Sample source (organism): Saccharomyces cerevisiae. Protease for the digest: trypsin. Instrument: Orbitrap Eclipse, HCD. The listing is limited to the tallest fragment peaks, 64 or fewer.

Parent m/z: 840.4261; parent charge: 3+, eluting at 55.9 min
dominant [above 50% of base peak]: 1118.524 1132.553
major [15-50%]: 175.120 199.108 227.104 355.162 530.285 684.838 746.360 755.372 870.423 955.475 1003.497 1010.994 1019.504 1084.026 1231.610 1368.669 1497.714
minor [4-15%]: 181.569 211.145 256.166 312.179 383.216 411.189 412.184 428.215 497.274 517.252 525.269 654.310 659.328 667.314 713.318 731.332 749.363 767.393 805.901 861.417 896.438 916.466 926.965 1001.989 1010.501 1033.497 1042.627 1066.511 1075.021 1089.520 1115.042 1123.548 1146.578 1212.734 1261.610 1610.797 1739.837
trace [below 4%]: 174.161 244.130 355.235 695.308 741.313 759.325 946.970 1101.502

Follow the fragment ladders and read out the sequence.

The precursor has m/z 840.4261 and charge 3+, which gives a neutral mass of 2518.256 Da.

y-ion ladder, read starting at the C-terminus, from H2O plus a proton (19.018):
y1 175.120: +156.102 = R
y2 312.179: +137.059 = H
y3 383.216: +71.037 = A
y4 530.285: +147.069 = F
y5 659.328: +129.043 = E
y6 746.360: +87.032 = S
y? 916.466: +170.106 = maybe A + V, or G + L/I; order not shown
y? 1003.497: +87.031 = S
y? 1118.524: +115.027 = D
y? 1231.610: +113.086 = L/I
y? 1368.669: +137.059 = H
y? 1497.714: +129.045 = E
y? 1610.797: +113.083 = L/I
y? 1739.837: +129.040 = E
Step from the last y ion to MH+: 779.43 = a gap, not read here

The steps fix (779.43 Da)ELEHLDS(170.106 Da)SEFAHR, where a mass stands for residues that they leave open. Leu and Ile weigh the same, so both are written L.

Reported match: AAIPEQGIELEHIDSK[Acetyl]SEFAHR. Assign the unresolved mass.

- AAIPEQGI: calculated 779.418, observed 779.43
- K[Acetyl]: calculated 170.106, observed 170.106
Calculated mass 2518.245 Da; observed 2518.256 Da.

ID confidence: 99%
Assigned peaks:
ion	m/z
y1	175.120
int(PE-CO)	199.108
int(IP)	211.145
int(PE)	227.104
b3	256.166
y2	312.179
int(PEQ)	355.162
y3	383.216
int(PEQG)	412.184
int(EQGI)	428.215
int(PEQGI)	525.269
y4	530.285
int(PEQGIE)	654.310
y5	659.328
y11++	684.838
y6	746.360
y12++	749.363
y19+++	755.372
y13++	805.901
y14-H2O++	861.417
y14++	870.423
y7	916.466
y15++	926.965
y16-NH3++	946.970
y16++	955.475
y8	1003.497
y17-H2O++	1010.501
y17-NH3++	1010.994
y17++	1019.504
y18-H2O++	1075.021
y18++	1084.026
y9-NH3	1101.502
y9	1118.524
y19-H2O++	1123.548
y19++	1132.553
y10	1231.610
y11	1368.669
y12	1497.714
y13	1610.797
y14	1739.837